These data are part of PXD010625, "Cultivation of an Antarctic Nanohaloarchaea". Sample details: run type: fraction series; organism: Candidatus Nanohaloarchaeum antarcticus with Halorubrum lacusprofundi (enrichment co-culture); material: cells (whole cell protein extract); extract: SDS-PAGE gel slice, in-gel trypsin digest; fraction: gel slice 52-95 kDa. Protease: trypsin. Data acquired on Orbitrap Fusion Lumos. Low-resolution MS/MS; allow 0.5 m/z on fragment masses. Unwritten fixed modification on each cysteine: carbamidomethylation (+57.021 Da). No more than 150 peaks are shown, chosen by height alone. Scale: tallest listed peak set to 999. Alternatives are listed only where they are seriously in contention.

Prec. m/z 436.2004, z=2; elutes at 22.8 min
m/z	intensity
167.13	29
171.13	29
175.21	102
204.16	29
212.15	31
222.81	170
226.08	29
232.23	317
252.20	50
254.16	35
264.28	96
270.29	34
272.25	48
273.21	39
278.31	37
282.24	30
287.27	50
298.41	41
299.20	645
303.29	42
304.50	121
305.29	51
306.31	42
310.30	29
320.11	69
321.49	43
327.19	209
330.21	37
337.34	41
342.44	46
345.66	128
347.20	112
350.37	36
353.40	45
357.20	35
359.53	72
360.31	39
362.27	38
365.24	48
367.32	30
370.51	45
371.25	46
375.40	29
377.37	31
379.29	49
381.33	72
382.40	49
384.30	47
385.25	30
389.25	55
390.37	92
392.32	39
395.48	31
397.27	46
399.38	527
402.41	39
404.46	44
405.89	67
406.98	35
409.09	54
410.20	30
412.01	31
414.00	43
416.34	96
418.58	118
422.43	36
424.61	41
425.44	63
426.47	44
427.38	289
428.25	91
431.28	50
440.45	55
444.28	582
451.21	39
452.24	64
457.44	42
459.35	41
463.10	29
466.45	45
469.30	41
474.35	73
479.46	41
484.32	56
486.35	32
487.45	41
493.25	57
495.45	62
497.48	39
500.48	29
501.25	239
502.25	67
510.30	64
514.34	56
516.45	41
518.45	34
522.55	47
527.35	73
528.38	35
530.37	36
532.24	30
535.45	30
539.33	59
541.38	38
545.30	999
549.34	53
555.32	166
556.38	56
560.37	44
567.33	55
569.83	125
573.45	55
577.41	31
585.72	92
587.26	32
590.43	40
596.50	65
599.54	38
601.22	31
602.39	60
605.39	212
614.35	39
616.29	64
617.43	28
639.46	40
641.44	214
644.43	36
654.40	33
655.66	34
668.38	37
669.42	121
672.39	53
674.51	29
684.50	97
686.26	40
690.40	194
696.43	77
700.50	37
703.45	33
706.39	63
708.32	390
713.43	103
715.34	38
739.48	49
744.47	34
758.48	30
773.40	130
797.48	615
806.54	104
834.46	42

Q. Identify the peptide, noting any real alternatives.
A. YYTPDGR
Match confidence: almost certain, 99%

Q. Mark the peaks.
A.
y1	175.21
y4^2	222.81
y2	232.23
a2	299.20
b2	327.19
y3	347.20
p-H2O^2	427.38
b3	428.25
y4	444.28
y5-H2O	527.35
y5	545.30
y6-H2O	690.40
y6	708.32